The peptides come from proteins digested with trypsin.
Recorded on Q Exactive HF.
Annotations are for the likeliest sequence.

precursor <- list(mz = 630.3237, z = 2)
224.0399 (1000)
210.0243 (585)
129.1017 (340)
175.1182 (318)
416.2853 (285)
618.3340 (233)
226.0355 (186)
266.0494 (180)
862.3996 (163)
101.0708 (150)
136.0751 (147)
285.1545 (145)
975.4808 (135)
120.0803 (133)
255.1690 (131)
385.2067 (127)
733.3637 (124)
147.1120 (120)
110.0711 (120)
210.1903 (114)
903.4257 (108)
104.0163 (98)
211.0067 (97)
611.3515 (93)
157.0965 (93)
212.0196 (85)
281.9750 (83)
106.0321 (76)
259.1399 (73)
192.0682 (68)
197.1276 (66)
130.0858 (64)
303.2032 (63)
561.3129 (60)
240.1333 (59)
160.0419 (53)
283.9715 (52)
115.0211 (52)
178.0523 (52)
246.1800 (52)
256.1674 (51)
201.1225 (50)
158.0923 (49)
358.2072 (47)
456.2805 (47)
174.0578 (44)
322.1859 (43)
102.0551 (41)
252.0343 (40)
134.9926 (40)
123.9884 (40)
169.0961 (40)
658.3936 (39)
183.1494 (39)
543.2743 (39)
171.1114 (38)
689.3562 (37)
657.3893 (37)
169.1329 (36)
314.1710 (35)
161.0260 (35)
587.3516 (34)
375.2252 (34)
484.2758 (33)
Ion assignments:
* 101.0708 = immonium Q
* 102.0551 = immonium E
* 120.0803 = immonium F
* 129.1017 = a2+
* 157.0965 = b2+
* 158.0923 = y1-NH3+
* 175.1182 = y1+
* 240.1333 = internal PAA
* 285.1545 = b3+
* 322.1859 = y2+
* 543.2743 = y10-H2O++
* 561.3129 = y5+
* 618.3340 = y6+
* 733.3637 = y7+
* 862.3996 = y8+
* 975.4808 = y9+
Sequence: GVQLEDGPAAFR
Match confidence: very strong, 99%
Alternative assignments: nothing close
Molecular formula: C55H86N16O18; Bonds covered: 8 of 11; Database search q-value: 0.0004; Neutral mass: 1258.633 Da